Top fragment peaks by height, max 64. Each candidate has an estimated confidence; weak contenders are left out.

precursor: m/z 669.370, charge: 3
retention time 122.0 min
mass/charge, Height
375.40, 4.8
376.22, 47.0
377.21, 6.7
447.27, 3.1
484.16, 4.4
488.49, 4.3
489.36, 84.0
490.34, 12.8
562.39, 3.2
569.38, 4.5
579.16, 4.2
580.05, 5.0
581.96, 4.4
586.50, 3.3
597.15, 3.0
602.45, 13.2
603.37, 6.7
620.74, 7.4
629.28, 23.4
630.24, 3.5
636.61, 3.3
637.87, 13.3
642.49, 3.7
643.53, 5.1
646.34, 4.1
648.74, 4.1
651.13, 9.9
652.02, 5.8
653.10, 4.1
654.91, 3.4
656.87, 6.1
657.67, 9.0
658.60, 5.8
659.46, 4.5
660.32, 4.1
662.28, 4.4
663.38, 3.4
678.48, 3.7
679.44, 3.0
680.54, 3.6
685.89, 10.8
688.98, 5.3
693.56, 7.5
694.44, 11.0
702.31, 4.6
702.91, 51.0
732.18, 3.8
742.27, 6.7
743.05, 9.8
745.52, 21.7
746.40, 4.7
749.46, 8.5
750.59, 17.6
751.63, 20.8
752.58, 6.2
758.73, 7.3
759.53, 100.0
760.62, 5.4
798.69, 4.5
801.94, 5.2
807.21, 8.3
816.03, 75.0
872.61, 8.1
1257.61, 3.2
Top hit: FDLQVEHPYQFLLK(+229.16) 99%
Mods: a TMT 6/10/11-plex tag on K14
Molecular formula: C94[13C]4H145N20[15N]O24
Calculated mass: 2005.0876 Da
Matched intensity: 55%
Bond coverage: 6 of 13
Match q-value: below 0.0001
Source protein: Cyclin-K (CCNK, O75909)
Protein's organism: Homo sapiens
Assigned peaks:
759.53 b12(2+)
489.36 y2
816.03 b13(2+) or y11(2+)
376.22 b3 or y1
629.28 b10(2+)
750.59 b12-18(2+)
637.87 y8(2+)
602.45 y3
490.34 y2 13C
743.05 y10-18(2+)
749.46 y4
872.61 y12(2+)
569.38 y7(2+)
1257.61 b10

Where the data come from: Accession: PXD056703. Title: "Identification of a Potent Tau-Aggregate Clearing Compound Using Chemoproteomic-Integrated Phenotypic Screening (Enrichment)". The sample was prepared from Homo sapiens. Chemoproteomic target identification for a tau-aggregate clearing compound: SH-SY5Y cells were treated with photoaffinity/alkyne probe compounds with or without excess competitor compound, and probe-labelled proteins were enriched and quantified by TMT multiplexing. The study aims to find the protein targets (e.g. ER thioredoxin-domain proteins) that mediate tau aggregate clearance. Live SH-SY5Y cells treated with probe (5 µM) ± competitor (25 µM) 30 min; lysis, CuAAC click to biotin-azide, MeOH/CHCl3 precipitation, reduction/alkylation, streptavidin enrichment, on-bead trypsin digestion, TMT labelling, fractionation; Orbitrap Fusion Lumos. Conditions of this sample: strain: SH-SY5Y; material: cell lysate; extract: streptavidin enrichment of probe-labelled proteins. Enzyme used for proteolysis: trypsin. MS/MS on Orbitrap Fusion Lumos, fragmentation by CID. Low-resolution MS/MS; allow 0.5 m/z on fragment masses.